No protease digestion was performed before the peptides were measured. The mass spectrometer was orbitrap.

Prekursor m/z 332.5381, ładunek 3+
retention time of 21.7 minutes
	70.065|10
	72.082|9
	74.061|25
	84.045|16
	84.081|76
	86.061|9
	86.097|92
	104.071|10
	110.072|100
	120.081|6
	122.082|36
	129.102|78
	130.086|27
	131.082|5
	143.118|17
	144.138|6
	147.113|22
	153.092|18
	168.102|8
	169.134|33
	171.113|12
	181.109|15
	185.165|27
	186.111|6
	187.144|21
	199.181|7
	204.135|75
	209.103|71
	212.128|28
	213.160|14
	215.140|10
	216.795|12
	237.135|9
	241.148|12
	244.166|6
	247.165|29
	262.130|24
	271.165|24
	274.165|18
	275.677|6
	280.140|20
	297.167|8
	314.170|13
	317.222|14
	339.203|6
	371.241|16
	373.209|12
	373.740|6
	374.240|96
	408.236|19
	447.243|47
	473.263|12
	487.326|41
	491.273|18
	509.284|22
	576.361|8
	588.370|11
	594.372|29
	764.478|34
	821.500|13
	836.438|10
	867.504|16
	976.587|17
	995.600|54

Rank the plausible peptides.
HAAKTLGIGK - 0.99

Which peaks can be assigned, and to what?
147.113: y1, 74.061: y1^2+, 204.135: y2, 317.222: y3, 374.240: y4, 487.326: y5, 244.166: y5^2+, 588.370: y6, 209.103: b2, 280.140: b3, 408.236: b4, 509.284: b5, 129.102: y1-18, 130.086: y1-17, 262.130: b3-18, 491.273: b5-18, 181.109: a2, 995.600: parent, 143.118: internal-LG-28, 171.113: internal-LG, 187.144: internal-TL-28, 215.140: internal-TL, 84.081: immonium K-17, 86.097: immonium L/I, 110.072: immonium H

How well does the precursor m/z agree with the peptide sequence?
Theoretical m/z = 332.5381, thus error = +0.1 ppm.

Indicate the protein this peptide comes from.
ATP-dependent 6-phosphofructokinase, muscle type (PFKM, P08237), residues 7 to 16.

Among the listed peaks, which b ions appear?
b2, b3, b4 and b5.

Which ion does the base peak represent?
The peak at m/z 110.072 is the ion immonium H, which here means the immonium ion of histidine.